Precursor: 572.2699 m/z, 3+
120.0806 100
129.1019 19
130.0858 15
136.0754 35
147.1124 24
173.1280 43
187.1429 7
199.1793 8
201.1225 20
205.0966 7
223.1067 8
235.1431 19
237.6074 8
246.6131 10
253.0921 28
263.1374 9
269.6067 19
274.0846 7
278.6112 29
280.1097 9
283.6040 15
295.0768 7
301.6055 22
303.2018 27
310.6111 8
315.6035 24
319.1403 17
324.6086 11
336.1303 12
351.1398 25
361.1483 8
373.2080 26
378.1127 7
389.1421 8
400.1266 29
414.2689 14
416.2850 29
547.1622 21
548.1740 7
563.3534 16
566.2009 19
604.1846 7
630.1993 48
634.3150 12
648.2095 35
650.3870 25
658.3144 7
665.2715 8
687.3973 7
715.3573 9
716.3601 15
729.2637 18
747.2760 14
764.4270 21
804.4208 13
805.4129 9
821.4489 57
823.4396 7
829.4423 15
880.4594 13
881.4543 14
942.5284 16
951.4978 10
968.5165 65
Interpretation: DHM[Oxidation]M[Oxidation]TVFGNSFLGVK
Confidence in the match: confident
Modifications: oxidation on M3 and oxidation on M4
Molecular formula: C75H115N19O23S2
Calculated monoisotopic mass: 1713.7855 Da
Bond coverage: 12 of 14
Order not fixed by the main ion series: D1-H2, G13-V14
Peaks accounted for:
imm(F) 120.08
y9 968.52
y8 821.45
b5-H2O 630.20
TV-CO internal 173.13
b5 648.21
b3 400.13
y4 416.29
b2 253.09
y3 303.20
y6 650.39
y1 147.11
b5-H2O^2 315.60
b4 547.16
y7 764.43
TV internal 201.12
y1-H2O 129.10
b6-H2O 729.26
FGN internal 319.14
y5 563.35
y1-NH3 130.09
b6 747.28
y8-NH3 804.42
b3-CH4SO 336.13
b5^2 324.61
y9-NH3 951.50
b4^2 274.08
FG internal 205.10
M[Oxidation]M[Oxidation] internal 295.08

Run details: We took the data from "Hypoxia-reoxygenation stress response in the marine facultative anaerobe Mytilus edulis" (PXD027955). Source organism: Mytilus edulis. Conditions of this sample: material: digestive gland mitochondria; extract: phosphoprotein enrichment; treatment: normoxic control. For digestion, trypsin was used. Note that the instrument was Q Exactive.